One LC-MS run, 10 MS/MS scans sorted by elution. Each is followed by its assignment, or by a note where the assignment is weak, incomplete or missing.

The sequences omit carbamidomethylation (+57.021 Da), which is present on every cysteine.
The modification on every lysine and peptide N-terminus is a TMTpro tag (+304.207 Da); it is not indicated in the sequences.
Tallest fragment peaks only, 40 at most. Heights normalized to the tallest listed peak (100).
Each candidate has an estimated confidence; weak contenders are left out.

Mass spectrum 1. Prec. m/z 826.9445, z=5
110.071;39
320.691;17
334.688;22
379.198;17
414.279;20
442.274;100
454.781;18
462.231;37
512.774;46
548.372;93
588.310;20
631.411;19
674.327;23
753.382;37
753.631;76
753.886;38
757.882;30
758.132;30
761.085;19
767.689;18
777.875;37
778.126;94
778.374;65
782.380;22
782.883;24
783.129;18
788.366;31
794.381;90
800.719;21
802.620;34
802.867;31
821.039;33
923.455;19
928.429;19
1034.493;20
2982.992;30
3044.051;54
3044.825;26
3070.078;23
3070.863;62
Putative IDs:
* HPEEGS[Phospho]PM[Oxidation]S[Phospho]DGNPEHPSGQSHGPPT[Phospho]PPTT[Phospho]PK	10%
* HPEEGS[Phospho]PM[Oxidation]SDGNPEHPSGQS[Phospho]HGPPT[Phospho]PPTT[Phospho]PK	10%
* HPEEGS[Phospho]PM[Oxidation]SDGNPEHPS[Phospho]GQSHGPPT[Phospho]PPTT[Phospho]PK	10%
* HPEEGS[Phospho]PM[Oxidation]S[Phospho]DGNPEHPSGQS[Phospho]HGPPTPPTT[Phospho]PK	5%
* another sequence or form	65%
The site of the modification is ambiguous.
Peak annotations for the leading candidate: 442.27 b1 | 548.37 y2 | 512.77 y6²⁺ | 110.07 Imm-H | 462.23 b6-H3PO4²⁺ | 788.37 y11-H2O²⁺ | 334.69 b3²⁺ | 414.28 a1 | 631.41 y3-H3PO4 | 923.46 b6-H3PO4

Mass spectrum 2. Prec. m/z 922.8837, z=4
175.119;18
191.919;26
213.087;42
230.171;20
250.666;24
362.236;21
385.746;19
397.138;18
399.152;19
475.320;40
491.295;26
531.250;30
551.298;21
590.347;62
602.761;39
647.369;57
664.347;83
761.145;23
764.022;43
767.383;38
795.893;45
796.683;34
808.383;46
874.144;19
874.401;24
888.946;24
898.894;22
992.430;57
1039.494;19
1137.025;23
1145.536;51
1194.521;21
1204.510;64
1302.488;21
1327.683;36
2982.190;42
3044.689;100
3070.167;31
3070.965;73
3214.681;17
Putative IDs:
* GLN[Deamidated]GCDS[Phospho]PDPDADDS[Phospho]VGHSPESEDKYR	90%
Source protein: Myocyte-specific enhancer factor 2C (Mef2c, Q8CFN5)
Residues: 92-118
Peak annotations: 664.35 y8²⁺ | 590.35 b3 | 647.37 b4 | 1145.54 y18-H3PO4²⁺ | 795.89 y11-H2O²⁺ | 213.09 int PD | 475.32 b2 | 767.38 y10-H2O²⁺ | 1327.68 y8 | 796.68 y18³⁺ | 888.95 y13-H3PO4²⁺ | 551.30 y6²⁺ | 1194.52 y18²⁺ | 362.24 b1 | 385.75 y3²⁺ | 1039.49 y16-H3PO4²⁺ | 399.15 int DPDA | 175.12 y1

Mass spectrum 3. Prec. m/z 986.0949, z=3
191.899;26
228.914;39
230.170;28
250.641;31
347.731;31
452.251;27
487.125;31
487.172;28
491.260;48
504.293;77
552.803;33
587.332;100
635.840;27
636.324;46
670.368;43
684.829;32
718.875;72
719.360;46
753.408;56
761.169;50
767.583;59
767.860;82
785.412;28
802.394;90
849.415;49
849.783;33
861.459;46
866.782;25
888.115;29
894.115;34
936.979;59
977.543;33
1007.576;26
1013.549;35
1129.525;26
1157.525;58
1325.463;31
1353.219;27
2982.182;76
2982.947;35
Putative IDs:
* M[Oxidation]GPSSS[Phospho]PIPS[Phospho]PS[Phospho]PS[Phospho]PTDSKR	35%
* M[Oxidation]GPS[Phospho]SSPIPS[Phospho]PS[Phospho]PS[Phospho]PTDSKR	20%
* M[Oxidation]GPSS[Phospho]SPIPS[Phospho]PS[Phospho]PS[Phospho]PTDSKR	15%
* another sequence or form	30%
The site of the modification is ambiguous.
Peak annotations for the leading candidate: 587.33 y8-H3PO4²⁺ | 504.29 y6²⁺ | 1157.53 b8 | 849.42 b6-H3PO4 | 491.26 b2-H2O | 636.32 y8²⁺ | 719.36 y10-H3PO4²⁺ | 347.73 y3²⁺ | 452.25 b1 | 1007.58 y6 | 1129.53 a8

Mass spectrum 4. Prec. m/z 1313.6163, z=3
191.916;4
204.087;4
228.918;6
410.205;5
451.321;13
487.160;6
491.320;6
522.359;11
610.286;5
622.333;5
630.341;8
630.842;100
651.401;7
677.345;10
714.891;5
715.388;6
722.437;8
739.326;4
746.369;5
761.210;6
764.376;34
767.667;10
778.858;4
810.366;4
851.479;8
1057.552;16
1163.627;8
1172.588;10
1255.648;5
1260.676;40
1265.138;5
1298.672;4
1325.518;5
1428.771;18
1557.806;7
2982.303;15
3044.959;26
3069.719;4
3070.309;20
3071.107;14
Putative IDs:
* GEGESPPVN[Deamidated]GT[Phospho]DEAAGATGDAIEPAPPSQEAEAK	90%
Source protein: MARCKS-related protein (Marcksl1, P28667)
Residues: 44-77
Peak annotations: 630.84 y9²⁺ | 1260.68 y9 | 764.38 b5 | 1428.77 y11 | 1057.55 b8 | 451.32 y1 | 522.36 y2 | 1172.59 b9 | 677.35 b4 | 722.44 y4 | 1163.63 y8 | 851.48 y5 | 651.40 y3 | 1557.81 y12 | 715.39 y11²⁺ 13C | 610.29 int PPSQEA | 622.33 y9-NH3²⁺ | 714.89 y11²⁺ | 746.37 b5-H2O | 410.21 int PPSQ

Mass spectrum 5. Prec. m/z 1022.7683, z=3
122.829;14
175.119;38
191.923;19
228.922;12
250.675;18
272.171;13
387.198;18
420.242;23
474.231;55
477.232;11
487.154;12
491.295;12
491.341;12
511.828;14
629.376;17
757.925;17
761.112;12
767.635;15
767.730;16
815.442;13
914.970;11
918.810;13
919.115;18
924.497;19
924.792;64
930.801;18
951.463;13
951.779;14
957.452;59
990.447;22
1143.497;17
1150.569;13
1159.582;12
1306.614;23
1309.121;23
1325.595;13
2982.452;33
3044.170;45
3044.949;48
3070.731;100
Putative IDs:
* DLKGPS[Phospho]S[Phospho]QEDES[Phospho]GGLEDSPDR	75%
* another sequence or form	25%
Peak annotations: 474.23 y4 | 175.12 y1 | 420.24 b1 | 387.20 y3 | 1143.50 y11-H3PO4 | 511.83 b4²⁺

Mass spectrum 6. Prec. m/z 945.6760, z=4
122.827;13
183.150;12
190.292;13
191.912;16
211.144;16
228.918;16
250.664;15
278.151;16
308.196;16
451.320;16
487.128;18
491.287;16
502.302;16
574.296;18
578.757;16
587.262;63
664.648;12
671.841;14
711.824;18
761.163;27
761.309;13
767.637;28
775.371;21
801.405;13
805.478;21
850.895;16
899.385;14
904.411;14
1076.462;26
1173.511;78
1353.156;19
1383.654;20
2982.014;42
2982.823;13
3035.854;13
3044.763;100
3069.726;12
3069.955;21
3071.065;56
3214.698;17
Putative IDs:
* RTSLDS[Phospho]GHS[Phospho]DPPT[Phospho]PPPPLPLPGDEGGSPASGSR	25%
* RTS[Phospho]LDSGHS[Phospho]DPPT[Phospho]PPPPLPLPGDEGGSPASGSR	20%
* RTS[Phospho]LDS[Phospho]GHSDPPT[Phospho]PPPPLPLPGDEGGSPASGSR	15%
* RT[Phospho]SLDSGHS[Phospho]DPPT[Phospho]PPPPLPLPGDEGGSPASGSR	10%
* another sequence or form	30%
The site of the modification is ambiguous.
Peak annotations for the leading candidate: 1173.51 y13 | 587.26 y13²⁺ | 1076.46 y12 | 775.37 y9 | 1383.65 y15 | 574.30 y6 | 711.82 b10-H3PO4²⁺ | 308.20 int PPL | 502.30 int PPPPL | 899.39 b13-H3PO4²⁺ | 904.41 y10

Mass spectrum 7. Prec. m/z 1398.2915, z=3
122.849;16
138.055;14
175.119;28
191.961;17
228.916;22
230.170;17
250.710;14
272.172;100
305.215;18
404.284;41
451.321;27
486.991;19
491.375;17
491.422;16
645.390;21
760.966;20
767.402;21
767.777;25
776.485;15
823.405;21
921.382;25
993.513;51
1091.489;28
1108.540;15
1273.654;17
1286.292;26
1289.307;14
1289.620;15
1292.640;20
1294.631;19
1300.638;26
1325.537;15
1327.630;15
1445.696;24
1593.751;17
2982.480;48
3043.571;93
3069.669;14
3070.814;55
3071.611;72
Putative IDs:
* VSEEAESQQWDTS[Phospho]KGDQVS[Phospho]QNGLPAEQGS[Phospho]PR	45%
* VSEEAESQQWDT[Phospho]SKGDQVS[Phospho]QNGLPAEQGS[Phospho]PR	15%
* VSEEAESQQWDT[Phospho]S[Phospho]KGDQVSQNGLPAEQGS[Phospho]PR	10%
* another sequence or form	30%
The site of the modification is ambiguous.
Peak annotations for the leading candidate: 272.17 y2 | 993.51 y10-H3PO4 | 404.28 b1 | 1091.49 y10 | 175.12 y1 | 921.38 y8 | 823.41 y8-H3PO4 | 1292.64 b9 | 305.22 cleaved tag | 1593.75 b11

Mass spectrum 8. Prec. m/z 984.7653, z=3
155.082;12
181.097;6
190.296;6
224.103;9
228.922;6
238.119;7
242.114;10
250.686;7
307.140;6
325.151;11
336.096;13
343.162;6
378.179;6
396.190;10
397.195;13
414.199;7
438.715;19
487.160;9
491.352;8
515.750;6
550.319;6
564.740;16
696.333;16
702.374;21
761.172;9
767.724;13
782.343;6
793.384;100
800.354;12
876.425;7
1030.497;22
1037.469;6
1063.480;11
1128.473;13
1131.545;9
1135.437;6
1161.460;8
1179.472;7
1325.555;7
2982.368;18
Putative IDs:
* SGTS[Phospho]T[Phospho]PTTPGSTAITPGT[Phospho]PPSYSSR	80%
* another sequence or form	20%
Peak annotations: 793.38 y7 | 1030.50 y10-H3PO4 | 438.72 y8-H3PO4²⁺ | 564.74 y10²⁺ | 696.33 y6 | 1128.47 y10 | 397.20 y7²⁺ | 336.10 int PGT[Phospho] | 800.35 b5-H3PO4 | 155.08 int PG | 242.11 int PGS | 1131.55 y11-H3PO4 | 224.10 int PGS-H2O | 414.20 int PGSTA | 1179.47 b8-H2O | 876.43 y8-H3PO4 | 515.75 y10-H3PO4²⁺ | 343.16 int TPGS | 550.32 b3

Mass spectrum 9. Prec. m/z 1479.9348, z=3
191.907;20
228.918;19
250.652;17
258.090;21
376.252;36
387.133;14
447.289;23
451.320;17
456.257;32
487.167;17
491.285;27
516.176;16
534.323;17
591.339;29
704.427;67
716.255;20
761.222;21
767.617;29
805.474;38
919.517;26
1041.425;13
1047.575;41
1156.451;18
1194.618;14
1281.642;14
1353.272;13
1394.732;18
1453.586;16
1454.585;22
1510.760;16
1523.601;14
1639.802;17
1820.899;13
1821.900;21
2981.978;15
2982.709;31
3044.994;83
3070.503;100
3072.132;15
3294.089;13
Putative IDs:
* AASGITNQM[Oxidation]SIDELS[Phospho]PCEEEAPS[Phospho]SPAEDEHNQN[Deamidated]GNLD	65%
* AASGITNQM[Oxidation]SIDELS[Phospho]PCEEEAPS[Phospho]SPAEDEHN[Deamidated]QNGNLD	10%
* AASGITNQM[Oxidation]SIDELS[Phospho]PCEEEAPS[Phospho]SPAEDEHNQNGN[Deamidated]LD	10%
* another sequence or form	15%
Source protein: Dual specificity calcium/calmodulin-dependent 3',5'-cyclic nucleotide phosphodiesterase 1B (Pde1b, Q01065)
Residues: 499-535
Peak annotations for the leading candidate: 704.43 b5 | 1047.58 b8 | 805.47 b6 | 376.25 b1 | 591.34 b4 | 919.52 b7 | 447.29 b2 | 1454.59 y13 13C | 1821.90 b15-H3PO4 13C | 716.26 int PCEEEA | 1156.45 y10 | 1394.73 b11 | 534.32 b3 | 516.18 int PCEE | 1453.59 y13 | 387.13 int PCE | 1281.64 b10 | 1523.60 y14-NH3 | 1194.62 b9 | 1041.43 y9 | 1820.90 b15-H3PO4

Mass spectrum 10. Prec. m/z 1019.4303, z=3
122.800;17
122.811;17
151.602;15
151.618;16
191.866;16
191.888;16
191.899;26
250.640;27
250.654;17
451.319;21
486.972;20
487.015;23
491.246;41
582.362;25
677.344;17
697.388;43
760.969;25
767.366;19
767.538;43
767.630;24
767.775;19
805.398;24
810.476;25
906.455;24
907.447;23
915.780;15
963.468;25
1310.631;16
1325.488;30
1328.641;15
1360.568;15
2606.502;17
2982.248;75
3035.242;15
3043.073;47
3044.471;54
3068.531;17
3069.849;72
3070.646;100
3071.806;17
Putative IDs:
* EENQTGPTTT[Phospho]PS[Phospho]DT[Phospho]QDLDMK	15%
* EENQTGPTT[Phospho]T[Phospho]PSDT[Phospho]QDLDMK	10%
* EENQTGPT[Phospho]TT[Phospho]PSDT[Phospho]QDLDMK	10%
* EENQTGPTT[Phospho]T[Phospho]PS[Phospho]DTQDLDMK	10%
* another sequence or form	55%
The site of the modification is ambiguous.
Peak annotations for the leading candidate: 697.39 y3 | 582.36 y2 | 963.47 b6 | 810.48 y4 | 805.40 b4 | 906.46 b5 | 451.32 y1 | 677.34 b3

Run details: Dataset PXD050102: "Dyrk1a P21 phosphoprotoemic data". Taxonomy: Mus musculus. The study characterises knock-in mice carrying a human autism-linked Dyrk1a frameshift mutation (I48K) and tests whether early chronic lithium treatment rescues their phenotypes. Whole-brain phospho-proteomes were compared between wild-type and mutant mice, vehicle- or lithium-treated, at postnatal day 21. Only two fraction runs are deposited, so each run likely holds several conditions. Experimental condition: material: whole brain; time: postnatal day 21; extract: phosphopeptide immunoaffinity enrichment. The sample was digested using trypsin. Mass spectrometer Orbitrap Fusion, fragmentation HCD.